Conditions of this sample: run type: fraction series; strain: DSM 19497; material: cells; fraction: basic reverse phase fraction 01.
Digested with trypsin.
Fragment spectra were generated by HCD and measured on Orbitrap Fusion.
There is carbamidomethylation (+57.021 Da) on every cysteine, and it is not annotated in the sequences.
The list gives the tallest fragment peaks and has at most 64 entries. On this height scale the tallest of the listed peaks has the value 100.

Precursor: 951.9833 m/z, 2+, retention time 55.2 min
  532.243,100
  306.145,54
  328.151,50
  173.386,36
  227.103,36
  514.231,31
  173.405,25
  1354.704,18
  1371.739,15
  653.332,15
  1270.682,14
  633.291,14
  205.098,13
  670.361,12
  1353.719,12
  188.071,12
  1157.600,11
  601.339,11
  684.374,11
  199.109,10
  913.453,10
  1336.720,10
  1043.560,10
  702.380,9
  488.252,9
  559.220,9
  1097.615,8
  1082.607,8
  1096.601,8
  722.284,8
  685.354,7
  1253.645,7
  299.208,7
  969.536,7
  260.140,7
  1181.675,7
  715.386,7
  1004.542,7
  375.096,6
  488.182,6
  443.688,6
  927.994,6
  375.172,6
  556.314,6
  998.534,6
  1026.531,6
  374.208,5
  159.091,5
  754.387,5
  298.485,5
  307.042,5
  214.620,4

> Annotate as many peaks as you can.
532.243 -> y4 | 306.145 -> y2 | 328.151 -> internal TPE | 227.103 -> internal PE | 514.231 -> y4-H2O | 1354.704 -> b13-NH3 | 1371.739 -> b13 | 653.332 -> b7-NH3 | 1270.682 -> b12 | 633.291 -> y5 | 205.098 -> y1 | 670.361 -> b7 | 1353.719 -> b13-H2O | 1157.600 -> b11 | 601.339 -> internal PYLNL | 199.109 -> internal TP | 913.453 -> b9-NH3 | 1043.560 -> b10 | 488.252 -> internal NPYL | 1253.645 -> b12-NH3 | 556.314 -> b6 | 1026.531 -> b10-NH3 | 374.208 -> internal PYL | 159.091 -> imm(W)

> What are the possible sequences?
LGGVTQNPYLNLTPETW
Reliability: high, 99%
Lower-ranked matches: n/a

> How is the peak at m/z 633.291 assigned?
The identity of the m/z 633.291 peak is y5: the last 5 residues (TPETW), charge 1+.

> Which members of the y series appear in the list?
y1, y2, y4 and y5.

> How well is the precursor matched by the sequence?
Theory gives m/z 951.9834; the error is then -0.1 ppm.

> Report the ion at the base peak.
The annotation at m/z 532.243 is y4, which stands for the last 4 residues (PETW), charge 1+.